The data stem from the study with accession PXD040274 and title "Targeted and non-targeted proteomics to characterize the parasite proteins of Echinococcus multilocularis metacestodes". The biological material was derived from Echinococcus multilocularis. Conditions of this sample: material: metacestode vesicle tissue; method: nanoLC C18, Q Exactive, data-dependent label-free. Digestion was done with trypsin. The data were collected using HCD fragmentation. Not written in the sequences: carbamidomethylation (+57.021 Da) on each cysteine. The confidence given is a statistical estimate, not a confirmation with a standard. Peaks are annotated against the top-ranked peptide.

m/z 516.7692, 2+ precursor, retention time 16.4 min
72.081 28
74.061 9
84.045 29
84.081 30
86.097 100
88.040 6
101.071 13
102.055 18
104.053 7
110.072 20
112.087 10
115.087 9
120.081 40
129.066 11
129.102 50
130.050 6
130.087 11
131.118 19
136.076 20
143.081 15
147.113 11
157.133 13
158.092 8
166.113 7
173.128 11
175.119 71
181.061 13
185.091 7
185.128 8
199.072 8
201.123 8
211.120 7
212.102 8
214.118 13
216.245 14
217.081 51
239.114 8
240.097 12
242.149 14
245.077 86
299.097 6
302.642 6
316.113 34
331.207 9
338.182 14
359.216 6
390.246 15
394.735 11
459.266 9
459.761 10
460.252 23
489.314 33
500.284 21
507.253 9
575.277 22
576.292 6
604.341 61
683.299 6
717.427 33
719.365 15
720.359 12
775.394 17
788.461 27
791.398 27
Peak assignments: 175.12 y1 +R | 390.25 y3 +SK | 489.31 y4 +V | 604.34 y5 +D | 717.43 y6 +L | 359.22 y6++ | 788.46 y7 +A | 394.74 y7++ | 245.08 b2 +DE | 316.11 b3 +A | 158.09 y1-NH3 | 88.04 a1 | 217.08 a2 | 157.13 internal-AL-CO | 185.13 internal-AL | 72.08 immonium V | 84.05 immonium E-H2O | 84.08 immonium K-NH3 | 86.10 immonium L/I | 102.06 immonium E | 112.09 immonium R-NH3
Suggested sequence: DEALDVSKR
Confidence: 99%
PTMs: none | Elemental formula: C42H73N13O17 | Theoretical neutral mass: 1031.5247 Da | Precursor error: -0.9 ppm | Intensity explained: 54% | Cleavages seen: 6 of 8 | Species: Echinococcus multilocularis | Neutral mass: 1031.524 Da | Order not shown by the fragments: D1-E2, S7-K8